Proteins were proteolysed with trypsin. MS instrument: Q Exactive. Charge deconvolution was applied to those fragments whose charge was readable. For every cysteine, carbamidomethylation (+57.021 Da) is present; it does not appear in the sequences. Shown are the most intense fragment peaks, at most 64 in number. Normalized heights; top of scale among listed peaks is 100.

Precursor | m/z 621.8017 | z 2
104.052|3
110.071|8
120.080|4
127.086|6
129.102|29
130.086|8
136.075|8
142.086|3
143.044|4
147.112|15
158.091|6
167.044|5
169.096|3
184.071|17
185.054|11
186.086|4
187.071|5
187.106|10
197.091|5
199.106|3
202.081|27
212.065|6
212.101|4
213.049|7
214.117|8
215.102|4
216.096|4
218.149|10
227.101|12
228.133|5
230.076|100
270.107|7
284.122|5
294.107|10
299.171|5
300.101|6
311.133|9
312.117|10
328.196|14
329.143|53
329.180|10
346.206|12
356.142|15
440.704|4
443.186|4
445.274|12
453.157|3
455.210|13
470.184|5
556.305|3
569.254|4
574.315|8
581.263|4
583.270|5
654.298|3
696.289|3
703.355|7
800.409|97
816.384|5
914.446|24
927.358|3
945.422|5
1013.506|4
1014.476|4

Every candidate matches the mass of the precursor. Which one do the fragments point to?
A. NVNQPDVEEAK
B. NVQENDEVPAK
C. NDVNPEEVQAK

Pick C, NDVNPEEVQAK. b and y ions matched: 3 for A, 3 for B and 11 for C.

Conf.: confident
Peak annotations: y1 = 147.11, y2 = 218.15, y3 = 346.21, y4 = 445.27, y5 = 574.32, y6 = 703.36, y7 = 800.41, y8 = 914.45, b2 = 230.08, b3 = 329.14, b4 = 443.19, y1-H2O = 129.10, y1-NH3 = 130.09, y3-H2O = 328.20, y3-NH3 = 329.18, y5-H2O = 556.31, b2-H2O = 212.07, b2-NH3 = 213.05, b3-H2O = 311.13, b3-NH3 = 312.12, a2 = 202.08, int. DV-CO = 187.11, int. PE-CO = 199.11, int. NP = 212.10, int. VN = 214.12, int. DV = 215.10, int. PE = 227.10, int. VQ = 228.13, int. VQA = 299.17, int. PEE = 356.14, int. PEEV = 455.21, int. NPEE = 470.18, int. PEEVQ = 583.27